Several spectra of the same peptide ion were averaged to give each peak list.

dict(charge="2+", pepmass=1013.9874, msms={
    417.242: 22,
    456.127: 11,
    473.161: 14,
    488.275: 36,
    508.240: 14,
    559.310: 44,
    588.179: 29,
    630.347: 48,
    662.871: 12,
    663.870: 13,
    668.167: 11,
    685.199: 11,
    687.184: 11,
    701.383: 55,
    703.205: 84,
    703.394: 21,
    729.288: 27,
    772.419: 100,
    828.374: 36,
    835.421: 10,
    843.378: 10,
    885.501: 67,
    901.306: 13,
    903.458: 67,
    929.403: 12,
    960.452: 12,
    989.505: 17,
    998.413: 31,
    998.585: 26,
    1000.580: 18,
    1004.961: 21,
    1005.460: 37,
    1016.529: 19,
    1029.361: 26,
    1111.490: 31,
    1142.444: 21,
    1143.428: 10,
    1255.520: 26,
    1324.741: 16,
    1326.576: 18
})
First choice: GADDNDDPTQLIAAAAAAAQK
Est. probability: 0.99
Mods: none; Calculated mass: 2025.9603 Da; Backbone bonds with an ion: 12 of 20
What each peak is:
- 772.419: y9
- 703.205: b7
- 885.501: y10
- 701.383: y8
- 630.347: y7
- 559.310: y6
- 1005.460: precursor-NH3(2+)
- 488.275: y5
- 588.179: b6
- 1255.520: b12
- 1029.361: b10
- 998.585: y11
- 417.242: y4
- 1004.961: precursor-H2O(2+)
- 1142.444: b11
- 1326.576: b13
- 1324.741: y14
- 473.161: b5
- 901.306: b9
- 662.871: y14(2+)
- 456.127: b5-NH3
- 685.199: b7-H2O

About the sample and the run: Material from Zea mays was analysed. Fragmentation = CID.